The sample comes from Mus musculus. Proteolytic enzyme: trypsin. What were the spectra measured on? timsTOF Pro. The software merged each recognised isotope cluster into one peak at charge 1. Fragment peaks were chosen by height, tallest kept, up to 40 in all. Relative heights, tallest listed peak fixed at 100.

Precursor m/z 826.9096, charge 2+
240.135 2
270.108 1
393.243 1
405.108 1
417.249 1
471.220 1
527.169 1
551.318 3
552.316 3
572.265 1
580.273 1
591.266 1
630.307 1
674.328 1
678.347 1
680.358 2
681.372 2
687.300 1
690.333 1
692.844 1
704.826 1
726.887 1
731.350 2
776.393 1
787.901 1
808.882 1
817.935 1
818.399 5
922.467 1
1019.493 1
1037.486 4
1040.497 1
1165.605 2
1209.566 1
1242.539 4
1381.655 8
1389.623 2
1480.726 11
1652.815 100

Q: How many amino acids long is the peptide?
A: Its length is 15 residues.

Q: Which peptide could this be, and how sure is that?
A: TAVSEKDNQEGTFVK (confidence 99%)

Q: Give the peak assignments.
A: 393.243 [y3 +FVK]; 551.318 [y5 +GT]; 680.358 [y6 +E]; 922.467 [y8 +NQ]; 1037.486 [y9 +D]; 1165.605 [y10 +K]; 1381.655 [y12 +SE]; 1480.726 [y13 +V]; 776.393 [y14²⁺ +A]; 731.350 [b7]; 580.273 [b11²⁺]; 1019.493 [y9-H2O]; 1242.539 [b12-H2O]; 1389.623 [b13-H2O]; 818.399 [precursor-NH3²⁺]; 1652.815 [precursor]

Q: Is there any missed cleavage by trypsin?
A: Missed after K6; count 1.

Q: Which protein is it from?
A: Bleomycin hydrolase (Blmh, Q8R016), residues 377 to 391.